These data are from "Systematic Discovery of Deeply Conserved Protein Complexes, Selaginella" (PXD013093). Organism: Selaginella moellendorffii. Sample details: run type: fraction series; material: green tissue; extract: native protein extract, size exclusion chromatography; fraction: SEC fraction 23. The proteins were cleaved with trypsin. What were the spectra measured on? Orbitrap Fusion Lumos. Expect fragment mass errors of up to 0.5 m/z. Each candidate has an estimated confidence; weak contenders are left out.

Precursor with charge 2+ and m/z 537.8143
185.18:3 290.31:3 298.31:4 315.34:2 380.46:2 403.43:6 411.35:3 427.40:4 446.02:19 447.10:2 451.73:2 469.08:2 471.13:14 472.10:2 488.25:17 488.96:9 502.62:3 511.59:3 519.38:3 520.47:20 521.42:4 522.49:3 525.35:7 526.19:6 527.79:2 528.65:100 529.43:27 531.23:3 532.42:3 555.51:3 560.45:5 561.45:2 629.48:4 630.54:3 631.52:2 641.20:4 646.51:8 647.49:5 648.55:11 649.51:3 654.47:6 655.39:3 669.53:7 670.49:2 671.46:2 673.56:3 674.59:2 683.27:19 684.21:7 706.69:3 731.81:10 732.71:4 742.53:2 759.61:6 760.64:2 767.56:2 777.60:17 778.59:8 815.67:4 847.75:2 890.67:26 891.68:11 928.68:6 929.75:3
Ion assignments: 520.47 -> y4+; 648.55 -> y5+ +Q; 777.60 -> y6+ +E; 890.67 -> y7+ +L; 446.02 -> y7++; 185.18 -> b2+ +AL; 298.31 -> b3+ +L; 427.40 -> b4+ +E; 555.51 -> b5+ +Q; 815.67 -> b7+ +PY; 928.68 -> b8+ +L; 759.61 -> y6-H2O+; 528.65 -> p-H2O++; 521.42 -> y4+ isotope; 649.51 -> y5+ isotope; 760.64 -> y6-H2O+ isotope; 778.59 -> y6+ isotope; 891.68 -> y7+ isotope; 929.75 -> b8+ isotope
Putative peptide: ALLEQPYLK, secure, 99%
Calculated monoisotopic mass: 1073.6121 Da
Matched intensity: 52%
Bond coverage: 6 of 8
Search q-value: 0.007
Precursor neutral mass: 1073.614 Da